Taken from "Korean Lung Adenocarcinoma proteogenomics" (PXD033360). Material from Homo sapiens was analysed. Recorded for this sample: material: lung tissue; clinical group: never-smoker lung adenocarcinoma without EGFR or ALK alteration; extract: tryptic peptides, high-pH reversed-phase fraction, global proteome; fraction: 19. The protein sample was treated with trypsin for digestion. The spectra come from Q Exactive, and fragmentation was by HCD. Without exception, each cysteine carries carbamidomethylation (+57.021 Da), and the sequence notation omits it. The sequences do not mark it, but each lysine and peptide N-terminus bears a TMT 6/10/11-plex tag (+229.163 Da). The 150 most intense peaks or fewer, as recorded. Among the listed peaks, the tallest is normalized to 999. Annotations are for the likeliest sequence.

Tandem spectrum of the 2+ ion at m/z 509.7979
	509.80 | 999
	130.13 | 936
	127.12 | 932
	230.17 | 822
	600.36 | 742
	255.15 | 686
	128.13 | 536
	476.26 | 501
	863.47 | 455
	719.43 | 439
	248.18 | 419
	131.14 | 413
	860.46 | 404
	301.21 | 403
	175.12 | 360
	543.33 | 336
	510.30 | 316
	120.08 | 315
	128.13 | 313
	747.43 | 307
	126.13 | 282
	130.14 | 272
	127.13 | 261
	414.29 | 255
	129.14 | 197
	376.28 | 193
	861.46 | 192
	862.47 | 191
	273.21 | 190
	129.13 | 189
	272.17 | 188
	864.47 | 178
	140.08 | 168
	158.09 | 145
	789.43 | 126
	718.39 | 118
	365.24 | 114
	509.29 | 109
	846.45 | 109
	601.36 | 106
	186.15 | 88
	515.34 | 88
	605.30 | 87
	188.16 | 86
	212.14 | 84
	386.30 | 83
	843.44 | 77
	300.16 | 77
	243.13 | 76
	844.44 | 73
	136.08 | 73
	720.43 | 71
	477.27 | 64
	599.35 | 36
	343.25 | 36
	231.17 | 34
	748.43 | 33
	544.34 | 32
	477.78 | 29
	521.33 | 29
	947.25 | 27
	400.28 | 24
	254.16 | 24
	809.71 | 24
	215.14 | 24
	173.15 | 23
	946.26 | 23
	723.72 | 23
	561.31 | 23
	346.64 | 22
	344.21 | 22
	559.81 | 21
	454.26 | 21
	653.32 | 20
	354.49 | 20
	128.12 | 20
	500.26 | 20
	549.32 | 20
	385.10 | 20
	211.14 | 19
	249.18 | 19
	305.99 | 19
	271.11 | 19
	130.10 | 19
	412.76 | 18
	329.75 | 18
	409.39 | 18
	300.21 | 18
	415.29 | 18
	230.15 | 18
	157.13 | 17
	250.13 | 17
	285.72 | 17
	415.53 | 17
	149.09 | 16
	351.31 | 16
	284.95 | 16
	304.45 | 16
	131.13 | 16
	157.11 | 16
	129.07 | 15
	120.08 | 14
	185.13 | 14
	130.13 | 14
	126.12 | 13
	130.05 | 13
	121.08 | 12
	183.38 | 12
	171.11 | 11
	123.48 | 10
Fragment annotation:
175.12 → y1+ +R
272.17 → y2+ +P
476.26 → y4+ +GF
605.30 → y5+ +E
718.39 → y6+ +L
301.21 → b1+ +A
414.29 → b2+ +L
543.33 → b3+ +E
600.36 → b4+ +G
747.43 → b5+ +F
157.11 → y1-H2O+
158.09 → y1-NH3+
254.16 → y2-H2O+
255.15 → y2-NH3+
273.21 → a1+
386.30 → a2+
515.34 → a3+
719.43 → a5+
509.80 → precursor++
215.14 → internal LE-CO
243.13 → internal LE
300.16 → internal LEG
120.08 → immonium F
230.17 → tag ion
126.12 → tag reporter
126.13 → tag reporter
127.12 → tag reporter
127.13 → tag reporter
128.12 → tag reporter
128.13 → tag reporter
128.13 → tag reporter
129.13 → tag reporter
129.14 → tag reporter
130.13 → tag reporter
130.13 → tag reporter
130.14 → tag reporter
131.13 → tag reporter
131.14 → tag reporter
121.08 → immonium F isotope
231.17 → tag ion isotope
415.29 → b2+ isotope
477.27 → y4+ isotope
510.30 → precursor++ isotope
544.34 → b3+ isotope
601.36 → b4+ isotope
720.43 → a5+ isotope
748.43 → b5+ isotope
Putative peptide: ALEGFPR
Confidence: 99%
PTMs: only the fixed ones
Precursor mass error: +0.2 ppm
Share of listed intensity explained: 75%
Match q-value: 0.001
Species: Homo sapiens
Precursor neutral mass: 1017.581 Da
Stretches of unproven order: none